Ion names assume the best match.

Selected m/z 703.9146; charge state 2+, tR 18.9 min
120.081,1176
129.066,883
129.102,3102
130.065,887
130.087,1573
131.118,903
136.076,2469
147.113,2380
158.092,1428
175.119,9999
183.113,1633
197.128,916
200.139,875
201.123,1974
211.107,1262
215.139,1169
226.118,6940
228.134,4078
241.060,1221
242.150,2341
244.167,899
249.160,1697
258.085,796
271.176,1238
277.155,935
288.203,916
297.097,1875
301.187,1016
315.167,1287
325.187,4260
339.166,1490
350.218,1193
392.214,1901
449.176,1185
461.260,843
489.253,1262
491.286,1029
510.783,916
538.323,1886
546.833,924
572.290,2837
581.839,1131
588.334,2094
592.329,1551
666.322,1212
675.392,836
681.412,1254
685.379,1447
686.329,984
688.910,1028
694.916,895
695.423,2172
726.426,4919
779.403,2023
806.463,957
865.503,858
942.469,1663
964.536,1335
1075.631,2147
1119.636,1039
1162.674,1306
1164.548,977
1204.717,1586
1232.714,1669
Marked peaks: 175.119 [y1 +R], 288.203 [y2 +I], 726.426 [y6], 546.833 [y9^2 +PLR], 228.134 [b2 +IN], 315.167 [b3 +S], 681.412 [b6 +PLR], 510.783 [b9^2 +PNQ], 1119.636 [b10 +V], 1232.714 [b11 +I], 158.092 [y1-NH3], 271.176 [y2-NH3], 865.503 [y7-NH3], 1075.631 [y9-NH3], 538.323 [y9-NH3^2], 1162.674 [y10-NH3], 581.839 [y10-NH3^2], 211.107 [b2-NH3], 200.139 [a2], 1204.717 [a11], 694.916 [parent-H2O^2]
Match: INSPLRPNQVIR
Probability correct: 0.99
Monoisotopic mass: 1405.8154 Da
Explained intensity: 37%
Bonds covered: 6 of 11
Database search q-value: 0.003
Termini: one end was not made by the enzyme
Order taken from the database: I1-N2, P4-R6, P7-Q9

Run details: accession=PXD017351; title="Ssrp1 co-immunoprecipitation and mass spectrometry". Sample: Mus musculus. Recorded for this sample: strain: E14 embryonic stem cells; material: cells; treatment: control: 3HA tag only (empty pCAG-3HA); extract: anti-HA immunoprecipitation. The digestion used trypsin. Instrument and fragmentation method: Q Exactive, HCD.